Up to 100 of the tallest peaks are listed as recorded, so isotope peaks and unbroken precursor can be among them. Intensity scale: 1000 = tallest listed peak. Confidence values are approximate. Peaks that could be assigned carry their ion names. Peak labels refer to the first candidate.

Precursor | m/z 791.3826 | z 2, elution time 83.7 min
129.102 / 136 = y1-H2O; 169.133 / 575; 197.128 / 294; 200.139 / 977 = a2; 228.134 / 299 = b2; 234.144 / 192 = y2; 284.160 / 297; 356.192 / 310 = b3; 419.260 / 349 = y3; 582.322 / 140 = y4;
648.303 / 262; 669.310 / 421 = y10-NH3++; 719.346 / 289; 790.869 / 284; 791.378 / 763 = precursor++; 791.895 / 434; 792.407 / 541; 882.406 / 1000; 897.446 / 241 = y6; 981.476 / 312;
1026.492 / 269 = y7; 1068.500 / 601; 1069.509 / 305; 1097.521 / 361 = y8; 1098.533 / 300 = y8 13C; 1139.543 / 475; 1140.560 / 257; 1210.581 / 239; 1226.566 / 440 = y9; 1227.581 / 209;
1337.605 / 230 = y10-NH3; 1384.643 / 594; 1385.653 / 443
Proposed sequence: NLQEAEEWYK[+57.0215]SK [0.90]
Chemical formula: C70H104N18O24
Calculated monoisotopic mass: 1580.7471 Da
Precursor mass error: +2.2 ppm
Backbone bonds with an ion: 8 of 11

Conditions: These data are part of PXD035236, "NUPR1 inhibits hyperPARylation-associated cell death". This one is from Homo sapiens. Sample conditions: strain: MiaPaCa-2; material: cell lysate immunoprecipitate; genotype: Flag-NUPR1 overexpression; treatment: glucose starvation; time: 24 h; extract: anti-Flag immunoprecipitation. Digestion of the proteins employed trypsin. Spectra from Q Exactive Plus, fragmentation method HCD.